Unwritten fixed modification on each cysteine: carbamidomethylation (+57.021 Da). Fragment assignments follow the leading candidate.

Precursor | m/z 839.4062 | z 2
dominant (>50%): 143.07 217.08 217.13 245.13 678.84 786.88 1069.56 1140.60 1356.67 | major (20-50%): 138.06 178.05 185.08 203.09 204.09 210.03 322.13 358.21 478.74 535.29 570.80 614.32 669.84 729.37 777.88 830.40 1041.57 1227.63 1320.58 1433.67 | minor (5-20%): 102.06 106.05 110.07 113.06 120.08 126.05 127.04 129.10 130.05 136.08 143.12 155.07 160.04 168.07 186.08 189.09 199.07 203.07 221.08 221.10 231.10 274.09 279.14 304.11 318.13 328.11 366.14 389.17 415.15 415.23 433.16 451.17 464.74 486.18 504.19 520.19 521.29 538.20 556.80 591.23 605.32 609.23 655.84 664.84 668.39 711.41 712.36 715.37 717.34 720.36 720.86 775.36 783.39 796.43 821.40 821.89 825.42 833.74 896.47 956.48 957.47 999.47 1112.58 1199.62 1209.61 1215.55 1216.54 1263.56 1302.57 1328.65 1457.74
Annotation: 106.05 (y1); 221.08 (y2); 322.13 (y3); 451.17 (y4); 538.20 (y5); 609.23 (y6); 1263.56 (y11); 1320.58 (y12); 1433.67 (y13); 717.34 (y13 2+); 245.13 (b2); 358.21 (b3); 415.23 (b4); 668.39 (b6); 956.48 (b8); 478.74 (b8 2+); 1069.56 (b9); 535.29 (b9 2+); 1140.60 (b10); 570.80 (b10 2+); 1227.63 (b11); 614.32 (b11 2+); 1356.67 (b12); 678.84 (b12 2+); 729.37 (b13 2+); 786.88 (b14 2+); 203.07 (y2-H2O); 304.11 (y3-H2O); 433.16 (y4-H2O); 520.19 (y5-H2O); 591.23 (y6-H2O); 1302.57 (y12-H2O); 1209.61 (b11-H2O); 605.32 (b11-H2O 2+); 669.84 (b12-H2O 2+); 720.36 (b13-H2O 2+); 720.86 (b13-NH3 2+); 777.88 (b14-H2O 2+); 217.13 (a2); 1041.57 (a9); 830.40 (p-H2O 2+); 189.09 (int. SE-CO); 199.07 (int. SE-H2O); 217.08 (int. SE); 231.10 (int. ET); 318.13 (int. SET); 389.17 (int. ASET); 102.06 (imm. E); 120.08 (imm. F)
First choice: PFLGPRQCIASETDS (probable)
Modifications: only the fixed ones
Calculated monoisotopic mass: 1676.7828 Da
Backbone bonds with an ion: 11 of 14
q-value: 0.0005
Source protein: Left-right determination factor 1 (LEFTY1, O75610)
Protein's organism: Homo sapiens

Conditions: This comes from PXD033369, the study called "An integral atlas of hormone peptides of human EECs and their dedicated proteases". Organism(s): Homo sapiens. Recorded for this sample: genotype: wild type. Note that the peptides were measured with no protease digestion. Instrument of acquisition: Orbitrap Exploris 480.